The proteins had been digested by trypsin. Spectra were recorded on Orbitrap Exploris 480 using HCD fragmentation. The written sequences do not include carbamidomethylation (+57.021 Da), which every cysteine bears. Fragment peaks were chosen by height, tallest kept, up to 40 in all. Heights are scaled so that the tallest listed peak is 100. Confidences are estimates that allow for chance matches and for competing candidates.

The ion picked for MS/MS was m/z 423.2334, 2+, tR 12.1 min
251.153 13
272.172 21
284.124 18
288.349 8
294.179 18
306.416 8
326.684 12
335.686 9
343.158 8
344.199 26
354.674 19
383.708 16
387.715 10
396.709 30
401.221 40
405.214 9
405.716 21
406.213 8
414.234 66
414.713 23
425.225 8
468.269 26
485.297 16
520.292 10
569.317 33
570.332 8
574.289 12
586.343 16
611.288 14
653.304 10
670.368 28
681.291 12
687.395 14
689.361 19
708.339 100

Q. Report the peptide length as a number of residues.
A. Length: 8 residues.

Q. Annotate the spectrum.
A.
272.172 → y2 +PR
485.297 → y4 +GR
586.343 → y5 +T
687.395 → y6 +T
344.199 → y6²⁺
574.289 → b6
468.269 → y4-NH3
569.317 → y5-NH3
670.368 → y6-NH3
335.686 → y6-NH3²⁺
343.158 → b4-H2O
414.234 → p-H2O²⁺

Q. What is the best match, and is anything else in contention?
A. GTTTGRPR
Estimated probability: 0.98

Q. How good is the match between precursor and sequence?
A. Error +0.9 ppm vs. calculated m/z 423.2330.

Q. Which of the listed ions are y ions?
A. y2, y4, y5 and y6.